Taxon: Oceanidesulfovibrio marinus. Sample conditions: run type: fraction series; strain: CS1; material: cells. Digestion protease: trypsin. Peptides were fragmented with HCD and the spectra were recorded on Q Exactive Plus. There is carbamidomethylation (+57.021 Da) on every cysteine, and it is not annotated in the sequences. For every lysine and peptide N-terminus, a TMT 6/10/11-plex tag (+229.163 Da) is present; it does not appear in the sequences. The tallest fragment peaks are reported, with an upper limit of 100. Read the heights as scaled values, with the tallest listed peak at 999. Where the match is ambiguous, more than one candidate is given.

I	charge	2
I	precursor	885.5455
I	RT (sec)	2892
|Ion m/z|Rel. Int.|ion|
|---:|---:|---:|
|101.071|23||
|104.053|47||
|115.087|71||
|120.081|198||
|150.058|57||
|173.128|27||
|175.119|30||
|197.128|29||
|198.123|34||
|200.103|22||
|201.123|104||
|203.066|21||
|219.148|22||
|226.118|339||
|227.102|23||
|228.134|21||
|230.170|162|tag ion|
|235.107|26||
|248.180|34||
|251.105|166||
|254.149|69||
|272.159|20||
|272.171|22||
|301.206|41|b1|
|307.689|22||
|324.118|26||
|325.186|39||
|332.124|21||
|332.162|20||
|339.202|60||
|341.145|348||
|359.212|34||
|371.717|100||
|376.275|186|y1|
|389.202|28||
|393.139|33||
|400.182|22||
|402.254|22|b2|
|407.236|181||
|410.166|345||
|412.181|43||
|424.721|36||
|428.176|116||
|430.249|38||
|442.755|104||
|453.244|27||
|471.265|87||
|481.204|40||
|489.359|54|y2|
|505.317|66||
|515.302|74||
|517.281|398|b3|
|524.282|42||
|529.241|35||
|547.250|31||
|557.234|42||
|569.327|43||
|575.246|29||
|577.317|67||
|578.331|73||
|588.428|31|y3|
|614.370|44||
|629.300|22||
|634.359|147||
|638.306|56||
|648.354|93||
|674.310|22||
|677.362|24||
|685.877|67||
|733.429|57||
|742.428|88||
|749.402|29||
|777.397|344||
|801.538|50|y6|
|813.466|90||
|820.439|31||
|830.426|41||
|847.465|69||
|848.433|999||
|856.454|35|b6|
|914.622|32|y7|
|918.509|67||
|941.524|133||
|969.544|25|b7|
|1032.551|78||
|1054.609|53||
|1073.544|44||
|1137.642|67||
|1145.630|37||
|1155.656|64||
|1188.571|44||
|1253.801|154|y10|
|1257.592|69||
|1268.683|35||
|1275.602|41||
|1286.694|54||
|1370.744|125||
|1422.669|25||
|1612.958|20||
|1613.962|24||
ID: ATDPEILGGVVLK (85%)
Calculated mass: 1769.0704 Da
Precursor error: +3.4 ppm
Explained intensity: 15%
Bonds covered: 8 of 12
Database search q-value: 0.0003
Stretches of unproven order: P4-I6, G8-V10